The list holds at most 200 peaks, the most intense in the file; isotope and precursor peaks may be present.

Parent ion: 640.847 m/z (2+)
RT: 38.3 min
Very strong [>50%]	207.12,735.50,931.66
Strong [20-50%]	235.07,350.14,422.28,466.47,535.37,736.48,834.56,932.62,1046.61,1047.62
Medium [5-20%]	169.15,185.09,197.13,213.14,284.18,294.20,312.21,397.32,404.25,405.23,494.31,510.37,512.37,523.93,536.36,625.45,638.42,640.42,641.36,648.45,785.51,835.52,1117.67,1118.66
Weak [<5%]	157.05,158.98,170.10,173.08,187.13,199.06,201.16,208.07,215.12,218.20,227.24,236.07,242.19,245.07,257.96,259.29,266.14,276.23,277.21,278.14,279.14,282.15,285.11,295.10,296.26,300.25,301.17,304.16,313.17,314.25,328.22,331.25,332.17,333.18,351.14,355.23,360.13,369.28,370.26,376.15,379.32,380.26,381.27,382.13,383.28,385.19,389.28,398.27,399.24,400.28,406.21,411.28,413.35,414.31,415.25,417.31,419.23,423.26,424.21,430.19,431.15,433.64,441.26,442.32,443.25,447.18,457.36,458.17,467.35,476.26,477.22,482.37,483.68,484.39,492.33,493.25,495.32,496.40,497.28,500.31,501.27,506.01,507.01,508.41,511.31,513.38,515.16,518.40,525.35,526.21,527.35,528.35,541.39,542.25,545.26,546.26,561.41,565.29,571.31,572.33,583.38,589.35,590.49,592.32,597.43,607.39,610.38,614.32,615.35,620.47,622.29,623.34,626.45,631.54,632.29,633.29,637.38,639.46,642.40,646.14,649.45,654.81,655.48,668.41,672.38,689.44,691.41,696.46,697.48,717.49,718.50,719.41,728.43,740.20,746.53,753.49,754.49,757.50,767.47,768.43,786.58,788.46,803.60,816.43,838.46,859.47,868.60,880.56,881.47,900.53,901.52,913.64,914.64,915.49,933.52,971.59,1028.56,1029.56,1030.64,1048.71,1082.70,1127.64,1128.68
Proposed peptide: YADPVSLIQFK
Confidence: 0.99
Modified residues: none | Cleavages seen: 9 of 10 | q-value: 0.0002 | Measured neutral mass: 1279.679 Da | Residues the ladder does not order: F10-K11
Annotated peaks:
207.12: a2
235.07: b2
276.23: y2-H2O
294.20: y2
350.14: b3
351.14: b3 iso1
404.25: y3-H2O
405.23: y3-NH3
406.21: y3-NH3 iso1
422.28: y3
423.26: y3 iso1
447.18: b4
466.47: y8 2+
523.93: y9 2+
535.37: y4
536.36: y4 iso1
546.26: b5
648.45: y5
649.45: y5 iso1
735.50: y6
736.48: y6 iso1
746.53: b7
834.56: y7
835.52: y7 iso1
913.64: y8-H2O
931.66: y8
932.62: y8 iso1
1029.56: y9-NH3
1030.64: y9-NH3 iso1
1046.61: y9
1047.62: y9 iso1
1117.67: y10
1118.66: y10 iso1

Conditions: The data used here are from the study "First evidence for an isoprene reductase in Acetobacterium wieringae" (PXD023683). Protein cleavage by trypsin. Spectra were recorded on Orbitrap Fusion Lumos using HCD fragmentation. The fragment scans are low resolution (about ±0.5 m/z).